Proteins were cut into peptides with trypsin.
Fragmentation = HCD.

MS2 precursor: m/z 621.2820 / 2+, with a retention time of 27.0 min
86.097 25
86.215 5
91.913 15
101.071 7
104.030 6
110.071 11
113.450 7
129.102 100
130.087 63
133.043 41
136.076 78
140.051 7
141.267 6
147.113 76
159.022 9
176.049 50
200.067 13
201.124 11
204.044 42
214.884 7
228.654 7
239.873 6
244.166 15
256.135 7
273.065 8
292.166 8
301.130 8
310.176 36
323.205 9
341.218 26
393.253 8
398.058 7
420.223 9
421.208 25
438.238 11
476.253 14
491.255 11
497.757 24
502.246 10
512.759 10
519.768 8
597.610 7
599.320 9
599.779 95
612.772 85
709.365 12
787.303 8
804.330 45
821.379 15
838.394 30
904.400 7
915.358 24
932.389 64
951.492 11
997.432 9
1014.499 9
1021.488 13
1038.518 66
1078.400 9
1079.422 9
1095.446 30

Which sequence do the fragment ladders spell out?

For precursor m/z 621.2820 and charge 2+: neutral mass 1240.549 Da.

y ladder, starting at 19.018 for water plus a proton, read from the C-terminus:
y1 147.113: +128.095 = K
y2 310.176: +163.063 = Y
y3 438.238: +128.062 = Q
y5 709.365: +271.127 = a gap consistent with D + R
y6 838.394: +129.029 = E
y7 951.492: +113.098 = L/I
y8 1038.518: +87.026 = S
Gap between the last y ion and the whole peptide (MH+): 203.04 = C(+57.02) with the terminal +43.01

The b ions, taken from the N-terminus, build up from a proton (1.007):
b1 204.044: +203.037 = C(+57.02) with the terminal +43.01
b 804.330: +600.286 = an open gap
b 932.389: +128.059 = Q
b 1095.446: +163.057 = Y
MH+ less water exceeds the last b ion by 128.10, corresponding to K

Partial sequence: (+43.01)-C(+57.02)SLE[271.127]QYK. Read L as L or I.

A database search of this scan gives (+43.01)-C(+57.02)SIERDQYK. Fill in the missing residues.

271.127 = RD (calculated 271.128)
The whole peptide comes to 1240.551 Da, against 1240.549 measured.

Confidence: 99%
Annotation: 147.113: y1, 310.176: y2, 438.238: y3, 709.365: y5, 838.394: y6, 951.492: y7, 476.253: y7^2, 1038.518: y8, 519.768: y8^2, 204.044: b1, 804.330: b6, 932.389: b7, 1095.446: b8, 129.102: y1-H2O, 130.087: y1-NH3, 292.166: y2-H2O, 420.223: y3-H2O, 421.208: y3-NH3, 821.379: y6-NH3, 1021.488: y8-NH3, 273.065: b2-H2O, 787.303: b6-NH3, 915.358: b7-NH3, 176.049: a1, 904.400: a7, 612.772: prec-NH3^2, 201.124: internal-SI, 86.097: imm L/I, 101.071: imm Q, 133.043: imm C(cam), 136.076: imm Y